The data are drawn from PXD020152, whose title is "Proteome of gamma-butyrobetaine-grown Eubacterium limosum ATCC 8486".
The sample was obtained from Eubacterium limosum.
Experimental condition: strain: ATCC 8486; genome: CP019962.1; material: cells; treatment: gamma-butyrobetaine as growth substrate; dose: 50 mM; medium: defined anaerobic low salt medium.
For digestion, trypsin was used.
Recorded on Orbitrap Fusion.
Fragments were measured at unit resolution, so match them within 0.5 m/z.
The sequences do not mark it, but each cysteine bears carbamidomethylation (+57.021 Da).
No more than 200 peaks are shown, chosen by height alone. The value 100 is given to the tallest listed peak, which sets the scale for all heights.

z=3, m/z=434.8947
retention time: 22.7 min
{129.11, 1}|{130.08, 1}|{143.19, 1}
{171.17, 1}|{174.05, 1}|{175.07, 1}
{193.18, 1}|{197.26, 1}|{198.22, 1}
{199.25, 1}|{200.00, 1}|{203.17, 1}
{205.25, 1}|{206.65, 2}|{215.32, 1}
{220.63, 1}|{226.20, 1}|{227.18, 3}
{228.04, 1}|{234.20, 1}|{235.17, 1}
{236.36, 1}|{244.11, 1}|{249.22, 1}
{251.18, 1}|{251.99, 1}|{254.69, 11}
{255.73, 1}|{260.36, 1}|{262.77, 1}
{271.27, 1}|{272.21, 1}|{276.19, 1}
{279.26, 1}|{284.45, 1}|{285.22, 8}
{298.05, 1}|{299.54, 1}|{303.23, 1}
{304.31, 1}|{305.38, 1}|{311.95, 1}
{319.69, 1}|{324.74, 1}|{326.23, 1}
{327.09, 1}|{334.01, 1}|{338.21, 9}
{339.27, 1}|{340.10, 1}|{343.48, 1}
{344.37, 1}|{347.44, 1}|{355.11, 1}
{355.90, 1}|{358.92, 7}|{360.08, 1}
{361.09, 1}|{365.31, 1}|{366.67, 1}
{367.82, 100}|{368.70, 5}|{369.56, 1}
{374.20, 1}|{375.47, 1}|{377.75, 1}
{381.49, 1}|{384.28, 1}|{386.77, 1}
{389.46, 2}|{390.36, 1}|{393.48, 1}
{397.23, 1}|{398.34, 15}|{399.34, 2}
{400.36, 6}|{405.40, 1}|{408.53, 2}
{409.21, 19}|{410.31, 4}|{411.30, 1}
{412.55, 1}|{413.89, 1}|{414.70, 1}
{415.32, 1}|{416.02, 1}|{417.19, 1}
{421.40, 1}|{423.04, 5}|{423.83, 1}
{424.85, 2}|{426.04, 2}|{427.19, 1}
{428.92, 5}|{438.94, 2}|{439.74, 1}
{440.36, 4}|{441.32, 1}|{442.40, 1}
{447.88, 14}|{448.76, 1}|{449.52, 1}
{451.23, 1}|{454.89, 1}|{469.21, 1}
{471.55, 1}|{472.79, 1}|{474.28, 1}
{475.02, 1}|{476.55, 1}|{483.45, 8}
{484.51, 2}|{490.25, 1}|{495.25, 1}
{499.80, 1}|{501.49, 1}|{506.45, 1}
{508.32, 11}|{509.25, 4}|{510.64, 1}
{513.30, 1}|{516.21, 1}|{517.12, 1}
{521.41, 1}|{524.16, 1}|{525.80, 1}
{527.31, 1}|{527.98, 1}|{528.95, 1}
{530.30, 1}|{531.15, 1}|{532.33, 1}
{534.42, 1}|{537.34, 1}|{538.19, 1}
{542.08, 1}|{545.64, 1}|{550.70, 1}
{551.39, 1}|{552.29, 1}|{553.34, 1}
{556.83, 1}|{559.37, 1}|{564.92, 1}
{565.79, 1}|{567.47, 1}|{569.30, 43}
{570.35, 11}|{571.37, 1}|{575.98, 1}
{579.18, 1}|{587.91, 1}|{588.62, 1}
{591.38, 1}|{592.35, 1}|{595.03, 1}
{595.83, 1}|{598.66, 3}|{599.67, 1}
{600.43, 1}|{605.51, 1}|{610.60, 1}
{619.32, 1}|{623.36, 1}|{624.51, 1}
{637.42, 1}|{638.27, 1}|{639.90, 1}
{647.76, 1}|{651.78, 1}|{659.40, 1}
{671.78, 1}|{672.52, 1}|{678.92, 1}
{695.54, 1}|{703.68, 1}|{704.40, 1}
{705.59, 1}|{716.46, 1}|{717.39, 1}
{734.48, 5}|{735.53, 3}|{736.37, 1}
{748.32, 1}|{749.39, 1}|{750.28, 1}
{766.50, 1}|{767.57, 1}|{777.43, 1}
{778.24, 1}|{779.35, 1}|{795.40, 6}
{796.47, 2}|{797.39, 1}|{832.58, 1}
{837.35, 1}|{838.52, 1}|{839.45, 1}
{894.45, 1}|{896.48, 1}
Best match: KDPVEPEVAYR, 99%
Modifications: none; Molecular formula: C58H91N15O19; Calculated mass: 1301.6616 Da; Intensity explained: 75%; Cleavages seen: 5 of 10; Measured neutral mass: 1301.662 Da; Stretches of unproven order: K1-V4, P6-E7, Y10-R11
Peak identities: 367.82 -> y6++; 569.30 -> b5; 409.21 -> y3; 398.34 -> b7++; 447.88 -> b8++; 570.35 -> b5 M+1; 508.32 -> y4; 254.69 -> y4++; 338.21 -> y2; 285.22 -> b5++; 483.45 -> b9++; 358.92 -> y6-H2O++; 795.40 -> b7; 428.92 -> parent-H2O+++; 734.48 -> y6; 410.31 -> y3 M+1; 440.36 -> b4; 509.25 -> y4 M+1; 227.18 -> b2-NH3; 735.53 -> y6 M+1; 796.47 -> b7 M+1; 441.32 -> b4 M+1